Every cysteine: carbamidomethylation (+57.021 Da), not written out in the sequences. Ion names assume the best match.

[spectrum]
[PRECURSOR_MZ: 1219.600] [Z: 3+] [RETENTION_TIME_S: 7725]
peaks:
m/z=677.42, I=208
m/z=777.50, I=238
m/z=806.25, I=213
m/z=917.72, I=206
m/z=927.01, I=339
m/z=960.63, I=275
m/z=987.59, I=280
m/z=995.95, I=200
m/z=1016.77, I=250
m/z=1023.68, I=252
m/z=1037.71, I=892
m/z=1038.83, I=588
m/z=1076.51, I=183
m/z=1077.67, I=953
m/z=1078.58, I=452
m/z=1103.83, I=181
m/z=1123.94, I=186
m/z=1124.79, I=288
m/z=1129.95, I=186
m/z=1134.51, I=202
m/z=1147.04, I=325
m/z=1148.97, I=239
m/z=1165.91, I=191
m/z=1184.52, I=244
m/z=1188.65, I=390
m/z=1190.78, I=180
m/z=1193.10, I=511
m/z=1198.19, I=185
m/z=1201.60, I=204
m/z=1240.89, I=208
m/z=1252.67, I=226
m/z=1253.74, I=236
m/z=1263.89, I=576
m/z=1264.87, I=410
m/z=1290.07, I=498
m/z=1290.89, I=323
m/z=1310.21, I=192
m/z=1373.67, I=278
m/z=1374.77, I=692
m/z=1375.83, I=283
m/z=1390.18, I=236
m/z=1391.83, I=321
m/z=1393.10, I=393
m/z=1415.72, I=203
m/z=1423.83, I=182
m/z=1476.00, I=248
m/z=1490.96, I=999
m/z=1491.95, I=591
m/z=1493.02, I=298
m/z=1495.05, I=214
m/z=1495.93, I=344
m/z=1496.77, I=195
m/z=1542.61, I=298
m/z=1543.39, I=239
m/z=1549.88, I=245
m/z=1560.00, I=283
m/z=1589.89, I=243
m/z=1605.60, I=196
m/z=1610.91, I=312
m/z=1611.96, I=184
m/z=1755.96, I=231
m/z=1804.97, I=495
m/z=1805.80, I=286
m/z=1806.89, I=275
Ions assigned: no ion series assigned
Best hit: unidentified

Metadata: Species of origin: Staphylococcus aureus subsp. aureus str. Newman. Sample details: strain: Newman; material: cells; medium: chemically defined medium without methionine; treatment: methionine addition after methionine deprivation; dose: 10 mM methionine; time: 240 min after methionine addition; method: Orbitrap Elite, label-free. Digest: trypsin. Tandem mass spectra were obtained by CID. Expect fragment mass errors of up to 0.5 m/z.